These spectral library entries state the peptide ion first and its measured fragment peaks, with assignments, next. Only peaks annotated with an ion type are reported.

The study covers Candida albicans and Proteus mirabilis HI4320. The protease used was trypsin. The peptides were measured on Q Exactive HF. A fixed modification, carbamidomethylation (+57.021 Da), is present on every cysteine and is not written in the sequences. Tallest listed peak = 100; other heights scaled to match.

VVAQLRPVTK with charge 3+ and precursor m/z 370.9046
```text
129.102	81 "y1-H2O+"
130.087	77 "y1-NH3+"
147.113	53 "y1+"
171.149	100 "a2+"
248.160	45 "y2+"
600.379	13 "y5+"
713.462	37 "y6+"
824.500	14 "y7-NH3+"
841.520	26 "y7+"
912.549	16 "y8+"
```
Probability: 99%

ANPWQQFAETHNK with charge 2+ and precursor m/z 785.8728
```text
120.081	9 "immonium F"
129.102	11 "y1-H2O+"
159.091	38 "immonium W"
169.061	15 "b2-NH3+"
186.087	41 "b2+"
239.114	16 "internal TH"
252.109	14 "internal HN"
256.144	100 "internal PW-CO"
261.156	38 "y2+"
266.114	10 "b3-NH3+"
283.138	14 "b3+"
284.139	87 "internal PW"
315.145	16 "internal WQ"
381.188	8 "y3-NH3+"
398.216	36 "y3+"
412.197	42 "internal PWQ"
499.261	37 "y4+"
540.257	10 "internal PWQQ"
628.305	18 "y5+"
699.341	26 "y6+"
846.408	29 "y7+"
956.455	12 "y8-H2O+"
957.446	28 "y8-NH3+"
974.468	24 "y8+"
1084.511	10 "y9-H2O+"
1085.502	29 "y9-NH3+"
1102.529	13 "y9+"
1288.602	8 "y10+"
```
Probability: 99%